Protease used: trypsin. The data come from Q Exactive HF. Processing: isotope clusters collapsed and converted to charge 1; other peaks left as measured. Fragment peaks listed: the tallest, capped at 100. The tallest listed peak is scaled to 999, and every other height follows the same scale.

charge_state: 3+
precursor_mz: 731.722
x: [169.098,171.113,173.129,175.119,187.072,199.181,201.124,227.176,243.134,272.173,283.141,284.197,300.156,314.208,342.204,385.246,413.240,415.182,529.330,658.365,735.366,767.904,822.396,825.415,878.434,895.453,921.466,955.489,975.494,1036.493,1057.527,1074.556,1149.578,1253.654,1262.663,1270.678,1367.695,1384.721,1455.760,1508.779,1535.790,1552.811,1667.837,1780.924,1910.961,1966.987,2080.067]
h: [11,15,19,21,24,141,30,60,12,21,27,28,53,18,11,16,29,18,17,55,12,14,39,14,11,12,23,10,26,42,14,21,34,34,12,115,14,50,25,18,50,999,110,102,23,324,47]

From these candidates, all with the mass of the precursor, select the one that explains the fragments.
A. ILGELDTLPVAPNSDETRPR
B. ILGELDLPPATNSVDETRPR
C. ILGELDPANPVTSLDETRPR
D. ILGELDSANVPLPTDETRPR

ILGELDPANPVTSLDETRPR, option C. The number of matched b and y ions is 14 for A, 14 for B, 17 for C and 14 for D.

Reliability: 0.99
Fragment matches: 175.12 (y1); 272.17 (y2); 658.37 (y5); 1074.56 (y9); 1270.68 (y11); 1384.72 (y12); 1455.76 (y13); 1552.81 (y14); 1667.84 (y15); 1780.92 (y16); 955.49 (y17^2); 1966.99 (y18); 2080.07 (y19); 227.18 (b2); 284.20 (b3); 413.24 (b4); 1535.79 (b15); 1057.53 (y9-17); 1253.65 (y11-17); 1367.70 (y12-17); 767.90 (y14-18^2); 825.42 (y15-18^2); 199.18 (a2); 385.25 (a4); 169.10 (int PA); 171.11 (int LG); 173.13 (int VT-28); 187.07 (int GE); 201.12 (int VT); 243.13 (int EL); 283.14 (int PAN); 300.16 (int LGE); 415.18 (int GELD)